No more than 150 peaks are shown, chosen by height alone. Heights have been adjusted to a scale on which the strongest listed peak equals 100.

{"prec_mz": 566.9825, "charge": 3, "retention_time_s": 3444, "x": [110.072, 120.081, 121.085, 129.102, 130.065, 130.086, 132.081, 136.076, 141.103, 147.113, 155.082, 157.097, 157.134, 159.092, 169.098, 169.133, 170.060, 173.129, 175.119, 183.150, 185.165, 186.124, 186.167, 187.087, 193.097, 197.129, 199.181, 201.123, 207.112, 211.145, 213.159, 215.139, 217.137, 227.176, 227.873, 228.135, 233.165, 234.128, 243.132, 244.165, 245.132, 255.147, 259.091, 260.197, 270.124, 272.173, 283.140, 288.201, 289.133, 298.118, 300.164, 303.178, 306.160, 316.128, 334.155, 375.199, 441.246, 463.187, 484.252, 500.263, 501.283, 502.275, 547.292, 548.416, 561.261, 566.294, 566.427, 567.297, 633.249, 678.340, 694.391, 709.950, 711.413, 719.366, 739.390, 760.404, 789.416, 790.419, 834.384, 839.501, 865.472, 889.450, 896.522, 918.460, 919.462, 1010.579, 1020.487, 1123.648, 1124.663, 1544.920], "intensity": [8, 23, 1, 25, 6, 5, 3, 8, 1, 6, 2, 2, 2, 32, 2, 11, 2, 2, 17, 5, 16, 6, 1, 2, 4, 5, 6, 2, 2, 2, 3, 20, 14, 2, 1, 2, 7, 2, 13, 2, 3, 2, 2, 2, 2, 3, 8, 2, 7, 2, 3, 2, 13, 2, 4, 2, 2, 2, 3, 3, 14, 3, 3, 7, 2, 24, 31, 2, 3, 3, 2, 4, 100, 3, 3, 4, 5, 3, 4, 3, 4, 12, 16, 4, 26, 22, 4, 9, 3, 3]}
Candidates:
1. IEWFINGKPLPTGAR - firm, 99%
PTMs: none | Formula: C80H123N21O20 | Monoisotopic mass: 1697.9253 Da | Precursor error: +0.2 ppm | Share of listed intensity explained: 47% | Bonds covered: 9 of 14 | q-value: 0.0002 | Neutral mass: 1697.926 Da
Peak labels: 120.081: imm(F), 121.085: imm(F) isotope, 159.092: imm(W), 175.119: y1, 183.150: internal PL-CO, 186.124: internal GK, 211.145: internal PL, 215.139: a2, 228.135: internal IN, 243.132: b2, 298.118: internal EW-H2O, 300.164: internal NGK, 303.178: y3, 306.160: internal WF-CO, 316.128: internal EW, 334.155: internal WF, 375.199: internal FIN, 484.252: y5-NH3, 501.283: y5, 694.391: y7-NH3, 711.413: y7, 839.501: y8, 896.522: y9, 1010.579: y10, 1123.648: y11

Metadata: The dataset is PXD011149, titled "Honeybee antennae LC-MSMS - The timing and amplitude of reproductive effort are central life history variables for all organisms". Source species: Apis mellifera. Nurse bee antennae homogenized in liquid nitrogen, urea/thiourea/CHAPS lysis, trypsin digestion, high pH reversed-phase fractionation into 7 fractions; nano-LC-MS/MS on Q Exactive HF with EASY-nLC 1200; label-free quantification in PEAKS. Protein cleavage by trypsin.